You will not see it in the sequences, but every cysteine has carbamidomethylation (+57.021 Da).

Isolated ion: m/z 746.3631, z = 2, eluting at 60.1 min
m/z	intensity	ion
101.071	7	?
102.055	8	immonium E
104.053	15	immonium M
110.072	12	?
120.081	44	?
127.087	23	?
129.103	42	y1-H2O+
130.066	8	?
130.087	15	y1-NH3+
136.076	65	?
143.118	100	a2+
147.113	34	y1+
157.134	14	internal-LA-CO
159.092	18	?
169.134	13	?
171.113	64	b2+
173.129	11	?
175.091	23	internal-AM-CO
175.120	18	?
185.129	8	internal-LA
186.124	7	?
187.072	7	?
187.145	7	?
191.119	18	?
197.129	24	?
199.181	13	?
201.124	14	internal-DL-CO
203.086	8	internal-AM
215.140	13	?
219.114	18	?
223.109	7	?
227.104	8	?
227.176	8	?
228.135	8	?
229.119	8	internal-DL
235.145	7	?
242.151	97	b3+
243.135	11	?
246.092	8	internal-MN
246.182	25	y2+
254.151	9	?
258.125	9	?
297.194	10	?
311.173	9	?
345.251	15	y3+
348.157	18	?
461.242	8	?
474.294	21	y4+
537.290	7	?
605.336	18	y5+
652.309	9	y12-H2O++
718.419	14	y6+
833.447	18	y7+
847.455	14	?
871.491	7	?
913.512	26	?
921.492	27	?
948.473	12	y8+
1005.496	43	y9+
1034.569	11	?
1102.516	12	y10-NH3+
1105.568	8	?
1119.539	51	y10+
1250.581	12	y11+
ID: GLAMNGDDLMEVVK - almost certain
Formula: C62H106N16O22S2
Precursor error: +0.5 ppm
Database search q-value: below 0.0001
Precursor neutral mass: 1490.712 Da
Order not fixed by the main ion series: G1-L2

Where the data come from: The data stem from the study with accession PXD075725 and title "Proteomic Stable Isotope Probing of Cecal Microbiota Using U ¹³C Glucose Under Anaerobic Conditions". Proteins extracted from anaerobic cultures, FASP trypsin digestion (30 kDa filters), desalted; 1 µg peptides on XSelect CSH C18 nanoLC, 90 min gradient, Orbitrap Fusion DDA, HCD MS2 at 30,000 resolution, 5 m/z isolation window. Recorded for this sample: organism: mouse cecal microbiota; treatment: 100% U-13C glucose labelling; medium: deoxygenated M9 medium with 0.3 g/L sodium thioglycolate; setting: anaerobic incubation. Protein cleavage by trypsin. The instrument in this experiment was Orbitrap Fusion Lumos; ions were fragmented by HCD.